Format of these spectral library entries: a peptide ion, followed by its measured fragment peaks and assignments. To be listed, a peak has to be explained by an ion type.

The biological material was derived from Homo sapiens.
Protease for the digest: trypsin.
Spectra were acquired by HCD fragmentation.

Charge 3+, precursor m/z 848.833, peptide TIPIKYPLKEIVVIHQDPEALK
110.071 6 imm. H
129.102 32 y1-H2O
130.086 6 y1-NH3
147.113 12 y1
183.149 31 int IP-CO
187.144 86 a2
211.144 22 int IP
215.139 22 b2
260.197 8 y2
298.140 7 int PEA
312.190 6 b3
331.233 11 y3
339.238 28 int PIK
381.151 7 int HQD
411.222 6 int PEAL
469.239 13 y8(2+)
502.302 30 int PIKY
525.781 6 y9(2+)
557.329 78 y5
575.314 5 y10(2+)
672.355 10 y6
716.437 9 b6
777.454 100 y20(3+)
800.414 21 y7
915.030 31 y16(2+)
937.470 43 y8
994.587 10 b17(2+)
996.560 23 y17(2+)
1050.559 22 y9
1060.609 19 y18(2+)
1117.153 5 y19(2+)
1149.628 15 y10
1165.676 33 y20(2+)
1248.698 9 y11
1272.743 6 precursor(2+)
1490.805 5 y13
Assignment confidence: 0.99